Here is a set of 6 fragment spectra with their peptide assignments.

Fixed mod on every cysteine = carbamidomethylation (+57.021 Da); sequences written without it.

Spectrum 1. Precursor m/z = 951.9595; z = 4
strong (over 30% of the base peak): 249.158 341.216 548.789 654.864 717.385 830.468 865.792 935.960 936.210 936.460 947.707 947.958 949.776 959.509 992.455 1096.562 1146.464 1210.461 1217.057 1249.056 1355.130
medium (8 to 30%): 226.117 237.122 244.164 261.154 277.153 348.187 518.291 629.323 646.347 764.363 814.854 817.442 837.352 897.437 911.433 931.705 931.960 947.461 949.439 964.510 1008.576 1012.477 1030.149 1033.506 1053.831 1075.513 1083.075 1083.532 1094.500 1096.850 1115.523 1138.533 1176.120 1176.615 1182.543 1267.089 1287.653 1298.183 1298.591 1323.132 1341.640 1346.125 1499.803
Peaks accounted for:
936.46 parent-64^4+ 2nd isotope
936.21 parent-64^4+ isotope
1210.46 b10
1249.06 b21^2+
959.51 y9
1355.13 b23^2+
548.79 y10^2+
830.47 y8
947.96 parent-17^4+ isotope
865.79 y23^3+
1096.56 y10
947.71 parent-17^4+
717.39 y7
935.96 parent-64^4+
992.46 b25^3+
1146.46 b10-64
949.78 b24^3+ isotope
654.86 y12^2+
1298.59 b22^2+
348.19 y3
518.29 y5
1176.62 y21^2+ isotope
1030.15 b26^3+
646.35 y6
1298.18 y23^2+
1083.08 y19^2+
947.46 parent-18^4+
949.44 b24^3+
837.35 b7
1115.52 b29^3+
1176.12 y21^2+
1182.54 b20-18^2+
1053.83 b27^3+
261.15 y2
1346.13 b23-18^2+
629.32 y6-17
Best candidate: EREM[Oxidation]FGAEEDPFSVLTERELDVLHELAQGLSNK [confident]
Intensity explained: 72%
Residues the ladder does not order: E1-A7, E8-D10, P11-F12, S13-V14, L15-D21, N32-K33

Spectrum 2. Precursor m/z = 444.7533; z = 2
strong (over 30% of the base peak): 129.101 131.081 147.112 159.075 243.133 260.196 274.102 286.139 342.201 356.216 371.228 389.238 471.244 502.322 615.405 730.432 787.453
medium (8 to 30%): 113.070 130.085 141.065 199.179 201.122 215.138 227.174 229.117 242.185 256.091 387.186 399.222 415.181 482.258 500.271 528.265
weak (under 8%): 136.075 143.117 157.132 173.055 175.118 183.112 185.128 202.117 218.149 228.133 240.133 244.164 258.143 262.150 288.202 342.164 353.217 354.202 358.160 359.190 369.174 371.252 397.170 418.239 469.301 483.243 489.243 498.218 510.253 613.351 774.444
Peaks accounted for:
260.20 y2
787.45 y7
274.10 b3
371.23 y3-18
502.32 y4
159.08 b2
615.41 y5
389.24 y3
147.11 y1
730.43 y6
131.08 a2
243.13 internal IE
356.22 internal LIE
286.14 internal GDL
342.20 internal DLI
471.24 internal DLIE
129.10 y1-18
229.12 internal DL
201.12 internal DL-28
130.09 y1-17
399.22 internal GDLI
227.17 internal LI
215.14 internal IE-28
256.09 b3-18
387.19 b4
199.18 internal LI-28
242.19 y2-18
500.27 b5
482.26 b5-18
141.07 b2-18
369.17 b4-18
359.19 a4
173.06 internal GD
469.30 internal LIEI
Best candidate: TGDLIEIK [confident]
Intensity explained: 85%
Residues the ladder does not order: none

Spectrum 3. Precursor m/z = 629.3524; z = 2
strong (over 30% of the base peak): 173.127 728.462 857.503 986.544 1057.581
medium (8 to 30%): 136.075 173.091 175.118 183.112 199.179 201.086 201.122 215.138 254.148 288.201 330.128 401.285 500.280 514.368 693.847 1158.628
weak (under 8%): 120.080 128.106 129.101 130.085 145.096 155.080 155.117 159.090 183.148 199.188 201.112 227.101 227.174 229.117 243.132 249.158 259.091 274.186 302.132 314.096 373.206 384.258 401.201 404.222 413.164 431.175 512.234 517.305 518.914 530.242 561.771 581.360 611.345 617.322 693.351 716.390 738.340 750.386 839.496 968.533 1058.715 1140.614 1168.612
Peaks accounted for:
1057.58 y9
857.50 y7
986.54 y8
728.46 y6
173.13 a2
201.12 b2
1158.63 y10
254.15 b3-18
183.11 b2-18
514.37 y4
175.12 y1
288.20 y2
401.29 y3
173.09 internal TA
201.09 internal AE
330.13 internal AEE
199.18 internal IL-28
968.53 y8-18
145.10 internal TA-28
302.13 internal TAE
431.18 internal TAEE
259.09 internal EE
530.24 b5
401.20 b4
227.17 internal IL
839.50 y7-18
384.26 y3-17
229.12 internal EV
1140.61 y10-18
155.08 internal TA-18
373.21 a4
512.23 b5-18
Best candidate: VTAEEVDILLR [confident]
Intensity explained: 79%
Residues the ladder does not order: V6-D7

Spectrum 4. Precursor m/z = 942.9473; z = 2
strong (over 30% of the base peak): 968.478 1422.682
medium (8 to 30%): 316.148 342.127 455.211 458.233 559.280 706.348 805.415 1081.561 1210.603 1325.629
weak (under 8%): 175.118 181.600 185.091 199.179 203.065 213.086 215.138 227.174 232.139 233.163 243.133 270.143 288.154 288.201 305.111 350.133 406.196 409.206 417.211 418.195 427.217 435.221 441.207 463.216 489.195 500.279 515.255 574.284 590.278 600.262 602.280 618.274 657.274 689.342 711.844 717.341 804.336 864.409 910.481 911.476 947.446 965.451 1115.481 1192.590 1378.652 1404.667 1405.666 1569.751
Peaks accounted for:
1422.68 y12
968.48 y8
316.15 b3
706.35 y6
805.42 y7
342.13 internal PDE
458.23 y4
559.28 y5
1210.60 y10
1081.56 y9
455.21 internal PDEI
1325.63 y11
203.07 b2
232.14 y2
213.09 internal PD
618.27 internal PDEIY
1569.75 y13
441.21 y4-17
717.34 internal PDEIYV
435.22 a4
175.12 y1
489.20 internal FPDE
1405.67 y12-17
711.84 y12^2+
243.13 internal EI
288.15 a3
463.22 b4
1404.67 y12-18
1192.59 y10-18
804.34 b7
185.09 internal PD-28
406.20 internal EIY
215.14 internal EI-28
Best candidate: SDLFPDEIYVFTPEGR [confident]
Intensity explained: 88%
Residues the ladder does not order: S1-D2, P13-E14

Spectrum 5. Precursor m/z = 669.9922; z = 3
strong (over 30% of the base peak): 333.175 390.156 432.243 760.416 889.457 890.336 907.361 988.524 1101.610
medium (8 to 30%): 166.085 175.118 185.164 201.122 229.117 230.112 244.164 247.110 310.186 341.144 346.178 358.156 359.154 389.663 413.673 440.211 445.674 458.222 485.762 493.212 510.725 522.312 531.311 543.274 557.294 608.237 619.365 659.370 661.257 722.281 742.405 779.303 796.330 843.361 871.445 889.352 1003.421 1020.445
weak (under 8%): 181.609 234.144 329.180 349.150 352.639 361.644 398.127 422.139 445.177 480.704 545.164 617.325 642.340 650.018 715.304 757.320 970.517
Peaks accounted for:
988.52 y9
889.46 y8
760.42 y7
432.24 y4
333.18 y3
907.36 b8
1101.61 y10
890.34 b8-17
531.31 y5
247.11 b2
871.45 y8-18
493.21 b4
346.18 b3
659.37 y6
779.30 b7
1020.45 b9
458.22 internal VETQ
843.36 b8-64
1003.42 b9-17
341.14 internal ETQ-18
742.41 y7-18
230.11 internal TQ
201.12 internal VE-28
229.12 internal VE
889.35 b8-18
485.76 y9-18^2+
359.15 internal ETQ
722.28 b6
608.24 b5
329.18 internal TQV
970.52 y9-18
642.34 y6-17
715.30 b7-64
Best candidate: VM[Oxidation]VM[Oxidation]DNGQIVETQVVGEK [confident]
Intensity explained: 69%
Residues the ladder does not order: V1-M2, G16-K18

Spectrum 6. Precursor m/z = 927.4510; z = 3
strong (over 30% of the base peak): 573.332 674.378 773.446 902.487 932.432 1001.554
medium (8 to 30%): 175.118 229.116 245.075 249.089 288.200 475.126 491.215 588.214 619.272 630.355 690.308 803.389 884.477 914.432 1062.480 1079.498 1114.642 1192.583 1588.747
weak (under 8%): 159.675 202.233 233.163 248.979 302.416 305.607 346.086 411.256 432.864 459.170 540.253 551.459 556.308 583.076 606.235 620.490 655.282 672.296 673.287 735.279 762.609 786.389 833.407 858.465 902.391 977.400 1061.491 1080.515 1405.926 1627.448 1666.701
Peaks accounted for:
902.49 y8
674.38 y6
1001.55 y9
573.33 y5
773.45 y7
932.43 b8
1079.50 b9
690.31 b6
803.39 b7
1114.64 y10
475.13 internal DDDE
245.08 internal DE
1192.58 b10
229.12 internal ID
491.22 b4
619.27 b5
249.09 b2
288.20 y2
1588.75 y14
1062.48 b9-17
884.48 y8-18
175.12 y1
346.09 internal DDD
673.29 b6-17
459.17 internal IDDD
672.30 b6-18
556.31 y5-17
1061.49 b9-18
1666.70 b14
Best candidate: M[Oxidation]TLEQALEFIDDDELVEVTPTSIR [confident]
Intensity explained: 79%
Residues the ladder does not order: M1-T2, L3-E4, D11-E14, P20-S22

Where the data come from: Digested with trypsin. Instrument = Orbitrap Fusion Lumos; fragmentation = HCD.